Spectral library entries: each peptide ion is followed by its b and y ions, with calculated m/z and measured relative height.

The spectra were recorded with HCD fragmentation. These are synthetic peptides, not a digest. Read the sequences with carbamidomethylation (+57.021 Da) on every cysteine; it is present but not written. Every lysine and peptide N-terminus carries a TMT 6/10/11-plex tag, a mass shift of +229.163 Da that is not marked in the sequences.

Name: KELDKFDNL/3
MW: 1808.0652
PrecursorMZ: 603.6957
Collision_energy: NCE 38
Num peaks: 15
132.10 3 y1
246.14 5 y2
294.22 15 b1^2
358.74 50 b2^2
415.28 12 b3^2
472.79 100 b4^2
587.43 5 b1
651.42 5 b5^2
716.47 5 b2
782.47 8 b7^2
865.50 18 y5
944.58 10 b4
980.53 8 y6
1093.61 5 y7
1222.65 5 y8

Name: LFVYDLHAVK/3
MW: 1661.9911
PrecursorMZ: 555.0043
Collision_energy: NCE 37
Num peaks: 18
342.22 36 y4^2
343.25 13 b1
376.28 36 y1
398.77 7 y5^2
475.34 54 y2
490.32 19 b2
537.81 1 y7^2
546.38 93 y3
559.32 10 b7^2
589.39 28 b3
594.83 4 b8^2
683.44 14 y4
752.45 8 b4
796.52 3 y5
867.48 100 b5
911.55 2 y6
980.57 34 b6
1074.61 1 y7

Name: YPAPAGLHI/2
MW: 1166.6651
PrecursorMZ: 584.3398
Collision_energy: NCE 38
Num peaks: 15
269.16 100 y2
382.24 5 y3
393.23 60 b1
439.27 5 y4
490.29 5 b2
510.30 3 y5
518.79 8 b8^2
561.32 40 b3
607.36 9 y6
658.38 1 b4
678.39 1 y7
729.41 9 b5
775.45 7 y8
786.43 63 b6
899.52 44 b7

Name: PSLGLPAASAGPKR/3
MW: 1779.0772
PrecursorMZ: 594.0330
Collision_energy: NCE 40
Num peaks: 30
175.12 39 y1
315.22 4 y3^2
343.73 4 y4^2
379.25 5 y5^2
414.26 18 b2
422.76 4 y6^2
458.28 3 y7^2
527.34 14 b3
542.33 40 y9^2
584.36 69 b4
598.87 6 y10^2
627.38 14 y11^2
629.43 5 y3
683.92 9 y12^2
686.45 8 y4
697.44 74 b5
727.44 8 y13^2
757.49 7 y5
803.49 11 b13^2
844.52 12 y6
865.53 10 b7
915.56 11 y7
986.59 11 y8
1023.60 9 b9
1083.65 100 y9
1151.66 5 b11
1196.73 5 y10
1253.75 19 y11
1366.84 3 y12
1453.87 7 y13

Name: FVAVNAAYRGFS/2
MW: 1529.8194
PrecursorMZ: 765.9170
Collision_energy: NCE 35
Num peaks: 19
253.12 5 y2
377.24 100 b1
466.24 6 y4
476.31 49 b2
547.34 48 b3
611.35 18 b9^2
629.30 5 y5
639.86 4 b10^2
646.41 24 b4
713.40 6 b11^2
760.46 23 b5
771.38 10 y7
831.49 17 b6
885.42 12 y8
902.53 21 b7
984.49 10 y9
1055.53 20 y10
1065.59 4 b8
1154.60 18 y11

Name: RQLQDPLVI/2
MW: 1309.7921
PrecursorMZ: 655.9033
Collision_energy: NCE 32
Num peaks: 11
132.10 1 y1
231.17 5 y2
378.24 2 b4^2
435.75 100 b5^2
441.31 5 y4
484.28 11 b6^2
540.82 34 b7^2
590.36 26 b8^2
755.47 2 b4
870.50 10 b5
1080.64 4 b7

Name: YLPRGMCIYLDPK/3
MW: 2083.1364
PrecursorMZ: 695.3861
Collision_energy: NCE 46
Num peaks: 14
376.28 25 y1
393.23 31 b1
473.33 100 y2
506.32 36 b2
554.29 7 b7^2
588.36 3 y3
610.83 4 b8^2
692.36 4 b9^2
759.47 3 b4
806.41 6 b11^2
1107.56 4 b7
1220.65 4 b8
1383.71 8 b9
1611.82 4 b11

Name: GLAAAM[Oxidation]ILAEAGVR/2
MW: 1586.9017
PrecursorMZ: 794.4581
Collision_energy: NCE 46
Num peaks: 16
175.12 99 y1
274.19 11 y2
287.19 100 b1
331.21 16 y3
400.28 85 b2
402.25 97 y4
471.31 86 b3
531.29 9 y5
542.35 87 b4
602.33 14 y6
613.39 93 b5
715.41 16 y7
760.42 22 b6
828.49 15 y8
873.51 6 b7
986.59 3 b8

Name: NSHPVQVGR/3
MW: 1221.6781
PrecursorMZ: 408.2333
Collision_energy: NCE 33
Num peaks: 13
175.12 16 y1
232.14 6 y2
284.66 21 b3^2
328.20 43 y6^2
331.21 20 y3
344.21 19 b1
382.72 8 b5^2
431.25 68 b2
446.75 7 b6^2
459.27 100 y4
558.34 53 y5
568.30 77 b3
655.39 65 y6

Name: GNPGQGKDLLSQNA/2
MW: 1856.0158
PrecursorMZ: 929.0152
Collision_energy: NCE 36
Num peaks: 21
204.10 4 y2
287.19 15 b1
401.23 44 b2
419.19 2 y4
498.29 4 b3
549.33 8 b7^2
606.84 100 b8^2
663.38 35 b9^2
683.37 11 b5
719.92 34 b10^2
728.90 2 y12^2
740.39 4 b6
763.44 17 b11^2
827.47 18 b12^2
884.49 19 b13^2
1174.66 5 y9
1212.67 7 b8
1302.72 2 y10
1325.76 3 b9
1438.84 4 b10
1456.80 8 y12

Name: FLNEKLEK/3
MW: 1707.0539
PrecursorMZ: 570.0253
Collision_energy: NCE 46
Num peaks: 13
376.28 66 y1
377.24 100 b1
488.33 12 y4^2
490.32 39 b2
505.32 48 y2
545.84 7 b5^2
552.86 4 y5^2
602.38 7 b6^2
604.37 42 b3
609.88 6 y6^2
618.40 45 y3
666.42 9 y7^2
733.41 35 b4